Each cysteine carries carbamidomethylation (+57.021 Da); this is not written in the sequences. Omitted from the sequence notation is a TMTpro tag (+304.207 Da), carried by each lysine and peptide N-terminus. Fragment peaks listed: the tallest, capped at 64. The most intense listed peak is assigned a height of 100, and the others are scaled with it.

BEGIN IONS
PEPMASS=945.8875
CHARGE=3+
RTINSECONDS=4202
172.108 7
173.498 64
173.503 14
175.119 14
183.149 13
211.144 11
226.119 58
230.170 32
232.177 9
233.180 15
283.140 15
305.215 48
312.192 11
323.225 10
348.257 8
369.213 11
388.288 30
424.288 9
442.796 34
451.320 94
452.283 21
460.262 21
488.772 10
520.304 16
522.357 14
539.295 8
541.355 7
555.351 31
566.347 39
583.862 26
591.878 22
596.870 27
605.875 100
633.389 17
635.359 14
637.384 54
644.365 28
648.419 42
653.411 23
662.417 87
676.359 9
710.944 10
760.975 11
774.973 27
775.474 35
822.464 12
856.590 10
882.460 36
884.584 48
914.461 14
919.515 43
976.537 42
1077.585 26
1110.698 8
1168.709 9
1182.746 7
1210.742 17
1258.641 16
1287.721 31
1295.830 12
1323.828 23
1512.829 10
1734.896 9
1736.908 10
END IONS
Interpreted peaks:
mz,ion
451.32,y1 +K
566.35,y2 +D
637.38,y3 +A
822.46,y5 +GQ
919.52,y6 +P
460.26,y6^2
976.54,y7 +G
488.77,y7^2
1077.59,y8 +T
539.30,y8^2
1287.72,y10 +PL
644.37,y10^2
1512.83,y12 +PQ
452.28,b1 +F
884.58,b2 +K
442.80,b2^2
555.35,b4^2 +PQ
1210.74,b5 +T
605.88,b5^2
1323.83,b6 +I
662.42,b6^2
710.94,b7^2 +P
774.97,b8^2 +Q
635.36,y10-18^2
596.87,b5-18^2
653.41,b6-18^2
424.29,a1
856.59,a2
1182.75,a5
1295.83,a6
183.15,int. IP-28
211.14,int. IP
226.12,int. PQ
283.14,int. PGQ
312.19,int. TIP
369.21,int. PLTG
305.22,intact tag
775.47,b8^2+i
Sequences that fit:
  FKPQTIPQPLTGPGQADK, 99%
Elemental formula: C111[13C]21H214N26[15N]6O35; Precursor error: -2.4 ppm; Explained intensity: 70%; Backbone bonds with an ion: 14 of 17; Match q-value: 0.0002; Protein match: Opioid growth factor receptor (Ogfr, Q9QXY4); Location: 285-302; Protein's organism: Rattus norvegicus; Precursor neutral mass: 2834.641 Da; Residues the ladder does not order: P3-Q4, P9-L10, G14-Q15

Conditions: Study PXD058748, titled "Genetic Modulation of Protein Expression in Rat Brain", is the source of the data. Species of origin: Rattus norvegicus. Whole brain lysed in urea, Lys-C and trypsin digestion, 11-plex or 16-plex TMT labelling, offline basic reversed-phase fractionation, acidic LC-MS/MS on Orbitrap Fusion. Experimental condition: material: whole brain. Digestion was done with trypsin. Which instrument and fragmentation? Orbitrap Fusion and HCD.